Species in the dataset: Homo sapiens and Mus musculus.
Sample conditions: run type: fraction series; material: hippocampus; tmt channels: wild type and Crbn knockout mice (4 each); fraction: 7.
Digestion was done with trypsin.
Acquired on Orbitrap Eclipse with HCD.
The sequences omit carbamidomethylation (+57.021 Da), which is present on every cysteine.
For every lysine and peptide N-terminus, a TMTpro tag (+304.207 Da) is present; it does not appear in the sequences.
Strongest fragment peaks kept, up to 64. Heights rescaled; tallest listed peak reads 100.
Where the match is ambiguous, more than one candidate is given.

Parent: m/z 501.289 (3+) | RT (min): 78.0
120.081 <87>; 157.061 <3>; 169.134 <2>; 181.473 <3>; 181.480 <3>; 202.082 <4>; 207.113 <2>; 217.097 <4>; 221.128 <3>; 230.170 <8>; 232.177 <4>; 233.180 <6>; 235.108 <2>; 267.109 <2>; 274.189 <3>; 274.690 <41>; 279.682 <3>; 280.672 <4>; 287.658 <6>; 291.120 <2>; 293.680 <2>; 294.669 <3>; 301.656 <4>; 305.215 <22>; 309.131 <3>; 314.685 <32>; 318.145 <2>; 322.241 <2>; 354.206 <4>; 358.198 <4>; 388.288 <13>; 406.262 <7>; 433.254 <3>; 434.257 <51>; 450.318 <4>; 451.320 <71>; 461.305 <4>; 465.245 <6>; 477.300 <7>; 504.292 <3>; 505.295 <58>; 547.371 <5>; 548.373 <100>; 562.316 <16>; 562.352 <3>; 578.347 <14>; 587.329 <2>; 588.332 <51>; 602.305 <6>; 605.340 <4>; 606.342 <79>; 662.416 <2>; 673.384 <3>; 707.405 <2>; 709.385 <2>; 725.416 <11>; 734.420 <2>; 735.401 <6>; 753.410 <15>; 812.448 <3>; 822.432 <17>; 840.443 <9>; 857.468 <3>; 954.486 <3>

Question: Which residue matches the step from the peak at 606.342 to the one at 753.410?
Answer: Spacing 147.068 -> phenylalanine (F), residue mass 147.068.

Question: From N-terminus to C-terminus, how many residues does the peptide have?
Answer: Residue count: 8.

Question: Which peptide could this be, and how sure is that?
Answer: EATFSNPK
Reliability: 99%

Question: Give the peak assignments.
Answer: {"120.081": "F immonium", "202.082": "int. SN", "207.113": "int. FS-28", "217.097": "int. FS-18", "235.108": "int. FS", "274.690": "y2^2+", "305.215": "cleaved tag", "406.262": "a1", "434.257": "b1", "451.320": "y1", "477.300": "a2", "505.295": "b2", "548.373": "y2", "578.347": "a3", "588.332": "b3-18", "606.342": "b3", "662.416": "y3", "725.416": "a4", "735.401": "b4-18", "753.410": "b4", "812.448": "a5", "822.432": "b5-18", "840.443": "b5", "954.486": "b6"}

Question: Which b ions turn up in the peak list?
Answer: b1, b2, b3, b4, b5 and b6.

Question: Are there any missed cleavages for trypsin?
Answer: The peptide contains none.

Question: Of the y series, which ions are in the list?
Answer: y1, y2 and y3.